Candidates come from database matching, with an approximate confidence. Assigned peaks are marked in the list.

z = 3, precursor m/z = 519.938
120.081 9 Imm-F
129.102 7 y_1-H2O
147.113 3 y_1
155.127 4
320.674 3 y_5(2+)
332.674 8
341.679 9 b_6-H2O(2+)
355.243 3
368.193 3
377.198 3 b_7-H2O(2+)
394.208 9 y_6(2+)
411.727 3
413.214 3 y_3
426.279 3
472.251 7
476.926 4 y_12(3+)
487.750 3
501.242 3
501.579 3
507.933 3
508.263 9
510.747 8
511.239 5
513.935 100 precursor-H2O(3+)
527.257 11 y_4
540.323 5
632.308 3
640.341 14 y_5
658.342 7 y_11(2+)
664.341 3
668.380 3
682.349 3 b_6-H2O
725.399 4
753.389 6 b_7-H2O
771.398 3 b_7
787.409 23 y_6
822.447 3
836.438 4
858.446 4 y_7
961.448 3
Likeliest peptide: ELKQNSAFINHEK
Estimated confidence: confident, 99%
Other contenders: none
Matched intensity: 70%

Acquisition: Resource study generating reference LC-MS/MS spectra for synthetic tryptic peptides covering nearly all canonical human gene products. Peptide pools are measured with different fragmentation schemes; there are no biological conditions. Conditions of this sample: run type: standard. The fragments were produced by HCD. Sample: chemically synthesised peptides.